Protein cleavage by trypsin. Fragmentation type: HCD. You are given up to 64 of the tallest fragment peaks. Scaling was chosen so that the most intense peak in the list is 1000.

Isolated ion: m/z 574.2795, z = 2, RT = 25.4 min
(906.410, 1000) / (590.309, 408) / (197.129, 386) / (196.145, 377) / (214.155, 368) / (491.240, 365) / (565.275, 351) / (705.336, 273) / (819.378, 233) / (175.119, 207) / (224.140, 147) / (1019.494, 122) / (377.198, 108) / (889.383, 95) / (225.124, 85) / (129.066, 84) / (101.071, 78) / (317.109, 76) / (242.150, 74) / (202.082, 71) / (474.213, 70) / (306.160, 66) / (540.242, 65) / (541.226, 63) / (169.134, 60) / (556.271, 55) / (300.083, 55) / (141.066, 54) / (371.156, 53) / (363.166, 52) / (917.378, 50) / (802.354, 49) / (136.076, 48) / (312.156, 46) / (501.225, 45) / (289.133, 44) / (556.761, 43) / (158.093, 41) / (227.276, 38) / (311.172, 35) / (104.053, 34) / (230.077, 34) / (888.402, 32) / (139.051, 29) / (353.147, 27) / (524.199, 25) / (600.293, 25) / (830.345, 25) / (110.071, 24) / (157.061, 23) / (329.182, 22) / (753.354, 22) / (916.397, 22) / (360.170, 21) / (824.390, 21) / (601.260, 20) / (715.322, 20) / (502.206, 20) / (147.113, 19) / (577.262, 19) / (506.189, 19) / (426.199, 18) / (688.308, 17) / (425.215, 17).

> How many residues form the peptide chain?
Length: 10 residues.

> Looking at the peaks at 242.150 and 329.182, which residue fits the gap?
The residue mass of serine (S) is 87.032, which matches the gap of 87.032.

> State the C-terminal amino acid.
The residue is arginine (R).

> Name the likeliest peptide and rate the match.
QLSNDVNAMR
How sure: 0.99

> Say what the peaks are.
175.119 → y1 +R
306.160 → y2 +M
377.198 → y3 +A
491.240 → y4 +N
590.309 → y5 +V
705.336 → y6 +D
819.378 → y7 +N
906.410 → y8 +S
1019.494 → y9 +L
242.150 → b2 +QL
329.182 → b3 +S
158.093 → y1-NH3
289.133 → y2-NH3
360.170 → y3-NH3
474.213 → y4-NH3
688.308 → y6-NH3
802.354 → y7-NH3
888.402 → y8-H2O
889.383 → y8-NH3
224.140 → b2-H2O
225.124 → b2-NH3
311.172 → b3-H2O
312.156 → b3-NH3
425.215 → b4-H2O
426.199 → b4-NH3
540.242 → b5-H2O
541.226 → b5-NH3
753.354 → b7-H2O
824.390 → b8-H2O
101.071 → a1
214.155 → a2
565.275 → prec-H2O²⁺
202.082 → internal-SN
230.077 → internal-ND
317.109 → internal-SND
104.053 → imm. M